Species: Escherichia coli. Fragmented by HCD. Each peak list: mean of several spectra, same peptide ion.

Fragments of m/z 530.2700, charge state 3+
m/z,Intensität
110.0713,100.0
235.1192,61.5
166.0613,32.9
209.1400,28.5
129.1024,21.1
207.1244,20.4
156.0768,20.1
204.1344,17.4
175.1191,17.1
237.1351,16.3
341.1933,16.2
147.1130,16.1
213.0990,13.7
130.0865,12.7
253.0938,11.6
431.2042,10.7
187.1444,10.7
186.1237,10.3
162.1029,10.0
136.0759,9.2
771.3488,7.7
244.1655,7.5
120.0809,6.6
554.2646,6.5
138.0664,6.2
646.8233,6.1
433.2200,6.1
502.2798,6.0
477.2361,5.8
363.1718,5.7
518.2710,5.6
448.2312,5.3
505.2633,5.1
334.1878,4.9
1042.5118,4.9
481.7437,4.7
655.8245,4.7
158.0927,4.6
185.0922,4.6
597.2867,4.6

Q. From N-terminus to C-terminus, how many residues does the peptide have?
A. The peptide is 15 residues long.

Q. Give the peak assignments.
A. 110.0713: imm. H, 235.1192: b2, 209.1400: int. HV-28, 129.1024: y1-18, 207.1244: a2, 204.1344: y2, 237.1351: int. HV, 341.1933: y3, 147.1130: y1, 130.0865: y1-17, 431.2042: b4-17, 186.1237: y2-18, 771.3488: y7, 448.2312: b4, 334.1878: b3, 1042.5118: y10

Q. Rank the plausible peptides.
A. PHVNVGTIGHVDHGK with a sodium ion in place of a proton (+21.982 Da) (unlocalised) [high]

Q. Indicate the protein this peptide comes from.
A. Elongation factor Tu 2 (tufB, P0CE48), residues 11 to 25; it is shared, with other genes numbering 1.